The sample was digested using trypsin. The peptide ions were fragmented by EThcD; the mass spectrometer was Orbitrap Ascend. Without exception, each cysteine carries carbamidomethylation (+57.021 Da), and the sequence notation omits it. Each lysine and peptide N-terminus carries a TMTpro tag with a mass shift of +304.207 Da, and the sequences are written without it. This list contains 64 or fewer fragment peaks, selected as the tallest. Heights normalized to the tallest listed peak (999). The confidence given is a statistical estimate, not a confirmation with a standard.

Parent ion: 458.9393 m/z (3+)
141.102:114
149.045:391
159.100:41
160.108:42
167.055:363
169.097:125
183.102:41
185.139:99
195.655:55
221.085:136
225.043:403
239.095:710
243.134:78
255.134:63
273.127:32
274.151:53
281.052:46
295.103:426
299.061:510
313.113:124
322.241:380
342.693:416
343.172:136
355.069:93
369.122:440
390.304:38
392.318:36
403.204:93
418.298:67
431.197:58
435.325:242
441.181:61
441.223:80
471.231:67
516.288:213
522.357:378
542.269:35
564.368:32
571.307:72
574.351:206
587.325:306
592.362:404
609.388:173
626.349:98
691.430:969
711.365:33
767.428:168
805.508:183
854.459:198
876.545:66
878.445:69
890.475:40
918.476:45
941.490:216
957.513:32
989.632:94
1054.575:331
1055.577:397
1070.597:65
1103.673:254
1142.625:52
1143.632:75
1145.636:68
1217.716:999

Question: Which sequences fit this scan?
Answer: ISSVPAINNR 99%

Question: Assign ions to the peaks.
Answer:
- 1217.716: c9
- 691.430: b4
- 342.693: y6++
- 592.362: b3
- 522.357: c2
- 587.325: y5
- 1103.673: c8
- 435.325: c1
- 941.490: z9
- 516.288: y4
- 574.351: b3-H2O
- 854.459: z8
- 805.508: c5
- 609.388: c3
- 767.428: z7
- 169.097: internal PA
- 141.102: internal PA-CO
- 989.632: c7
- 403.204: y3
- 571.307: z5
- 418.298: b1
- 876.545: c6
- 274.151: z2+H
- 159.100: z1
- 390.304: a1
- 957.513: y9
- 564.368: a3